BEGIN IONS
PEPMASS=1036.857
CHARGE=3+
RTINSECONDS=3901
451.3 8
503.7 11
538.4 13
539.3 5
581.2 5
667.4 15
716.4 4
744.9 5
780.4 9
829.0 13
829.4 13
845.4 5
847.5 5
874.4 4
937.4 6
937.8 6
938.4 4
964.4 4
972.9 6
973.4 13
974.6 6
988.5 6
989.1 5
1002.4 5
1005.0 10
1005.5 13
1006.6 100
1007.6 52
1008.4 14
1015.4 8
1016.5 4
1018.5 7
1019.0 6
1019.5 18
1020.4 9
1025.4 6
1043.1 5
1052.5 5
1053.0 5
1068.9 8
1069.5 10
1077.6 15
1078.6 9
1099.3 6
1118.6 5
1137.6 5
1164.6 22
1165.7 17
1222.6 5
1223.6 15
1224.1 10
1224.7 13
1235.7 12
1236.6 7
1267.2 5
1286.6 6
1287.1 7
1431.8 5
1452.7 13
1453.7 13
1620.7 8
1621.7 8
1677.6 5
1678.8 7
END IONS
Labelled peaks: 451.3 = y1, 503.7 = y6++, 538.4 = y2, 539.3 = y2 13C, 667.4 = y3, 716.4 = y11++, 744.9 = y12++, 780.4 = y4, 829.0 = y14++, 937.4 = b18++, 973.4 = b19++, 988.5 = y6-H2O, 1006.6 = y6, 1007.6 = y6 13C, 1018.5 = y17++, 1043.1 = b21-H2O++, 1069.5 = y18++, 1077.6 = y7, 1078.6 = y7 13C, 1118.6 = y19++, 1164.6 = y8, 1165.7 = y8 13C, 1223.6 = y21++, 1235.7 = y9, 1236.6 = y9 13C, 1267.2 = y22++, 1431.8 = y11, 1452.7 = b13, 1453.7 = b13 13C, 1620.7 = b15, 1621.7 = b15 13C, 1677.6 = b16
First choice: SEEETSPLVTHQNPAGPVASAPELESK(tmtpro)
Confidence in the match: very strong, 99%
Close rivals: none
PTMs: a TMTpro tag on K27
Chemical formula: C127[13C]7H215N33[15N]2O49
Theoretical neutral mass: 3107.5583 Da
Cleavages seen: 16 of 26
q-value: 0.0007
Protein: Neutral amino acid transporter A (SLC1A4, P43007)
Protein positions: 502-528
Protein's organism: Homo sapiens
Observed mass: 3107.549 Da
Order not shown by the fragments: S1-T5, P7-L8, H11-N13, P14-A15, P17-V18, P22-E23

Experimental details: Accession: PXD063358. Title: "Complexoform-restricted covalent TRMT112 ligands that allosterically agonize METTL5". organism=Homo sapiens. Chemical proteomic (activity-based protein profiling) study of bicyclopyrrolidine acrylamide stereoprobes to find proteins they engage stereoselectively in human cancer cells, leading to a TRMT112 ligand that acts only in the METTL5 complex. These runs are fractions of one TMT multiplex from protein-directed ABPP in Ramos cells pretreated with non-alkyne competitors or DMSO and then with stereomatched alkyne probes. The sample: strain: Ramos; material: cells; extract: streptavidin enrichment of probe-labelled proteins (protein-directed ABPP); method: TMT multiplex, MS3, Orbitrap; multiplexed conditions: DMSO or competitors FWG-1A, FWG-1B, FWG-2A, FWG-2B (50 µM, 3 h) followed by alkyne probes FWG-3A, FWG-3B, FWG-4A, FWG-4B (10 µM, 1 h); fraction: 04. Proteolytic enzyme: trypsin. Fragmentation method: CID. MS2 resolution: low (0.5 m/z tolerance).